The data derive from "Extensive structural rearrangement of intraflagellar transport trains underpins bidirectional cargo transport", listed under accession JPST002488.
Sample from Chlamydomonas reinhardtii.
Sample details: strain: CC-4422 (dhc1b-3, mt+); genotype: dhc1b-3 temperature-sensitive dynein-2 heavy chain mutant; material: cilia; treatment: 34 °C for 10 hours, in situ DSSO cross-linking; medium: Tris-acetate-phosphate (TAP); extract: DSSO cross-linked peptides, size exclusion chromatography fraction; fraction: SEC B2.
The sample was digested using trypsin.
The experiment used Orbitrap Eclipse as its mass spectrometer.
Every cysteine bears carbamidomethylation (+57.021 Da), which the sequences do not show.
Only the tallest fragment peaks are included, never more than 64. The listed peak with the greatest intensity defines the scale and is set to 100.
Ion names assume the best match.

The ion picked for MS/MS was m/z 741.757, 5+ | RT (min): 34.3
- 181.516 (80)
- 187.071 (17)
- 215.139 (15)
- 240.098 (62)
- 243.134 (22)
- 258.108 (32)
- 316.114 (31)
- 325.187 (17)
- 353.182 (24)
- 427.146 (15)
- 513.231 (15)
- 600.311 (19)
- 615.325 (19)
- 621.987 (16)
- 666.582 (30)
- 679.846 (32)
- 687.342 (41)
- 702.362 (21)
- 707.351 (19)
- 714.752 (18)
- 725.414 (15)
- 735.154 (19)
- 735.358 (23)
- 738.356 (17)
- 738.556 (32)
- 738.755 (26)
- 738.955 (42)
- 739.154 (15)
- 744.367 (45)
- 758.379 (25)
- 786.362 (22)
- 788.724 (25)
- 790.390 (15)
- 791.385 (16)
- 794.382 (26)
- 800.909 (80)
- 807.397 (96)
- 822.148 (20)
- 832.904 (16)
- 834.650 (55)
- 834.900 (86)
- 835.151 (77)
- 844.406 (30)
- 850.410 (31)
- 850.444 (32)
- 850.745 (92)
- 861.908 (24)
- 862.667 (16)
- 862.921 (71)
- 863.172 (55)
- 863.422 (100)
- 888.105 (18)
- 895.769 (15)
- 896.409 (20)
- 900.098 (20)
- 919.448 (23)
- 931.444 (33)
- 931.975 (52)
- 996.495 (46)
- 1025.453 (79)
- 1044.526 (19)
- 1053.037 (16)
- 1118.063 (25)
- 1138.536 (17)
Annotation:
807.397 → y22 3+
850.745 → y23 3+ isotope
800.909 → y15 2+
1025.453 → b10-H2O
240.098 → b2-H2O
931.975 → y17 2+
996.495 → y18 2+
744.367 → y14 2+
738.955 → parent-NH3 5+ 3rd isotope
931.444 → y9
850.444 → y16 2+
679.846 → y13 2+
738.556 → parent-NH3 5+ isotope
258.108 → b2
850.410 → y23 3+
316.114 → internal-GEE
794.382 → y8
738.755 → parent-NH3 5+ 2nd isotope
353.182 → b3-H2O
735.358 → y14-H2O 2+
243.134 → internal-EL
702.362 → y19 3+
896.409 → b9-H2O
615.325 → y12 2+
1044.526 → y10
707.351 → y7
888.105 → y24 3+
738.356 → parent-NH3 5+
187.071 → internal-GE
1138.536 → b11-H2O
1053.037 → y19 2+
513.231 → b10-H2O 2+
215.139 → internal-EL-CO
Best hit: EQLGDKGGEELEGEELEYVLEEGKLHSGMGSVTR
P(correct): 0.90
Runners-up: -
Formula: C156H250N42O60S
Explained intensity: 53%
Protein match: Methyltransferase type 11 domain-containing protein (CHLRE_09g390100v5, A0A2K3DDJ7)
Location: 102-135
Protein's organism: Chlamydomonas reinhardtii
Neutral mass: 3703.749 Da